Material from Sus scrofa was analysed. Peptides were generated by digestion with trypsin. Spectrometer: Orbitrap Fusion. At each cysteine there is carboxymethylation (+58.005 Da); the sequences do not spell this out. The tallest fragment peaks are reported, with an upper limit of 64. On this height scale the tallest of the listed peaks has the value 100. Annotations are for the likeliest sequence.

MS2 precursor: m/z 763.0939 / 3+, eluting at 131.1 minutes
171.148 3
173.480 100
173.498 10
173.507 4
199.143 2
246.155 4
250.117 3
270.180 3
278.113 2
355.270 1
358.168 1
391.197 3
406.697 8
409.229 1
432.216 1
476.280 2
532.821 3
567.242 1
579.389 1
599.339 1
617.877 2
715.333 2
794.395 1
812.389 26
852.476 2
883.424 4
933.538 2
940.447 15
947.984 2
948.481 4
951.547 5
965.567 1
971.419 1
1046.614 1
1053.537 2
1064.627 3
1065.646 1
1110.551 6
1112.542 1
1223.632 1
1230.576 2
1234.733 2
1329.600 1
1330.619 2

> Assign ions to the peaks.
y2 +AR	246.155
y4 +AD	432.216
y7 +PAD	715.333
y7^2	358.168
y8 +P	812.389
y8^2	406.697
y9 +A	883.424
y10 +G	940.447
y11 +L	1053.537
y12 +G	1110.551
y13 +L	1223.632
b2 +VV	199.143
b3 +A	270.180
b6 +LSE	599.339
b10	951.547
b11 +L	1064.627
b13 +LG	1234.733
b10-18	933.538
b11-18	1046.614
a2	171.148
internal-PPADAD	567.242
internal-PALALL	579.389

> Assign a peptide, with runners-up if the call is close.
VVALSEPALALLGLGAPPADADAR
Conf.: very strong, 99%

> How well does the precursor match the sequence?
+0.7 ppm, based on a calculated m/z of 763.0934.

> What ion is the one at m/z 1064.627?
That's b11 at m/z 1064.627, in other words the first 11 residues (VVALSEPALAL), charge 1+.

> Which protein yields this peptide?
Selenoprotein O (A0A8D1RIZ6), residues 95 to 118; number of other genes with the same peptide: 1.

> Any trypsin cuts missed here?
Count: 0.